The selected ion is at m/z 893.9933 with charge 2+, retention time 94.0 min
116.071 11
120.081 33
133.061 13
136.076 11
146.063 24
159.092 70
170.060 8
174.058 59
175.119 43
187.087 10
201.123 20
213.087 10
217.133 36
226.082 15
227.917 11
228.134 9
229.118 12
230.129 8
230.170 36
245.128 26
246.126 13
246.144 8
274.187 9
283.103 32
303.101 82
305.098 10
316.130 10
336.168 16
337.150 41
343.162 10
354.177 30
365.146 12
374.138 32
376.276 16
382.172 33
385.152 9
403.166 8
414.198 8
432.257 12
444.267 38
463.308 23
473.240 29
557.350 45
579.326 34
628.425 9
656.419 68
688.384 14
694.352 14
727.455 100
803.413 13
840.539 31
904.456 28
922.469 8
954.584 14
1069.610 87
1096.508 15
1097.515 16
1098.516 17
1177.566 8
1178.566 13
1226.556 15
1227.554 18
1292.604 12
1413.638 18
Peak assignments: y1 +N 133.061, y2 +L 246.144, b2 +[TMT6plex]-VD 444.267, b3 +I 557.350, b4 +V 656.419, b5 +A 727.455, b6 +I 840.539, b7 +N 954.584, b8 +D 1069.610, y2-18 228.134, y2-17 229.118, y3-18 343.162, a4 628.425, internal-AIND 414.198, internal-DPFI 473.240, immonium F 120.081, tag ion 230.170
Best hit: [TMT6plex]-VDIVAINDPFIDLN
Confidence in the match: very strong
Alternatives: none
Calculated monoisotopic mass: 1785.9716 Da; Share of listed intensity explained: 36%; Cleavages seen: 9 of 13; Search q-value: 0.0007; From protein: Glyceraldehyde-3-phosphate dehydrogenase (GAPDH, P04406); Residues: 28-41; Organism: Homo sapiens; Order not fixed by the main ion series: V1-D2, P9-D12

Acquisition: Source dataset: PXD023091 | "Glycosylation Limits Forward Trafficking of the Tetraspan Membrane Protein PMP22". Biological source: Homo sapiens. Sample details: strain: HEK293; material: cell lysate; treatment: anti-myc co-immunoprecipitation (PMP22 bait); extract: anti-myc immunoprecipitate; method: TMT 6-plex, MudPIT LC-MS/MS. Peptides were generated by digestion with trypsin. Acquired with HCD fragmentation.